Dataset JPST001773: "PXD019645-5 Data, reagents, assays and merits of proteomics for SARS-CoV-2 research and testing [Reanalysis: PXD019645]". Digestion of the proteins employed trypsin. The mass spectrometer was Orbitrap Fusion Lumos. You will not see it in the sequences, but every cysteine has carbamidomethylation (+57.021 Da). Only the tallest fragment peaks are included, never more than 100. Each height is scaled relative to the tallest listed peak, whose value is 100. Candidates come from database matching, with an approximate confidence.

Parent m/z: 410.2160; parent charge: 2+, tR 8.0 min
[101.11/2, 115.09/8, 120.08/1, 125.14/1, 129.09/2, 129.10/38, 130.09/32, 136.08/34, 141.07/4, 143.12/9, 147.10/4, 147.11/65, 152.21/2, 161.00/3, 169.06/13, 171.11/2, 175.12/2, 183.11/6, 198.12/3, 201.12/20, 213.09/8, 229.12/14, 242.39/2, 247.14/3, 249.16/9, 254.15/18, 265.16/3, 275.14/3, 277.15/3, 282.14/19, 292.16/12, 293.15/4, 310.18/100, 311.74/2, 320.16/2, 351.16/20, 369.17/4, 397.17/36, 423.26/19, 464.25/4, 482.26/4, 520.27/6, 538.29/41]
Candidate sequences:
1. (-17.03)-QAVDLYK | 0.98
Modified residues: cyclisation to pyroglutamate on the N-terminus | Explained intensity: 83% | Measured neutral mass: 818.417 Da
Annotated peaks:
310.18: y2
147.11: y1
538.29: y4
129.10: y1-18
397.17: b4
136.08: imm Y
130.09: y1-17
201.12: int. DL-28
282.14: b3
423.26: y3
254.15: a3
229.12: int. DL
292.16: y2-18
249.16: int. LY-28
143.12: int. AV-28
520.27: y4-18
293.15: y2-17
277.15: int. LY
171.11: int. AV
101.11: imm K